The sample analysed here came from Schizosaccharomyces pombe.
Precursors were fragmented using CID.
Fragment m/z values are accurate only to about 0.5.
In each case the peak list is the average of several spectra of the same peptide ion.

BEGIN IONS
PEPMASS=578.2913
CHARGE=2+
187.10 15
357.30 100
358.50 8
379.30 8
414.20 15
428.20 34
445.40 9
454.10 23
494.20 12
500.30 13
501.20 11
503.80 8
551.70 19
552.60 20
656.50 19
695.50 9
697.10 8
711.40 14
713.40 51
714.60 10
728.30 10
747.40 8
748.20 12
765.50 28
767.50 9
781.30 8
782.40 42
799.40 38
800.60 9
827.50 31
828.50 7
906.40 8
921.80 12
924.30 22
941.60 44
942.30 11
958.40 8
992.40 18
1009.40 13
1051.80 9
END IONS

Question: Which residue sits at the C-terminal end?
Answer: K = lysine.

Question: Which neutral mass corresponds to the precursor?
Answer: 1154.568 Da, which is the difference m/z − 1.00728 multiplied by 2.

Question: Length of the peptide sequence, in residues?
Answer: Peptide length = 11 residues.

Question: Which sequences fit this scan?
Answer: DVNNGNNAPIK
ID confidence: 99%
Competing matches: nothing close

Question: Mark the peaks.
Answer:
357.30  y3
428.20  y4
656.50  y6
713.40  y7
827.50  y8
414.20  y8(2+)
941.60  y9
500.30  b5
728.30  b7
799.40  b8
1009.40  b10
711.40  b7-17
781.30  b8-18
782.40  b8-17
992.40  b10-17
187.10  a2
714.60  y7+i
800.60  b8+i
828.50  y8+i

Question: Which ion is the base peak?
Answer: Ion y3 is the peak at m/z 357.30: the last 3 residues (PIK), charge 1+.

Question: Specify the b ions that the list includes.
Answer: b5, b7, b8 and b10.

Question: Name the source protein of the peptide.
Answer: SAGA complex subunit Sgf73 (sgf73, O94397), residues 125 to 135.

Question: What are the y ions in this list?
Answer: y3, y4, y6, y7, y8 and y9.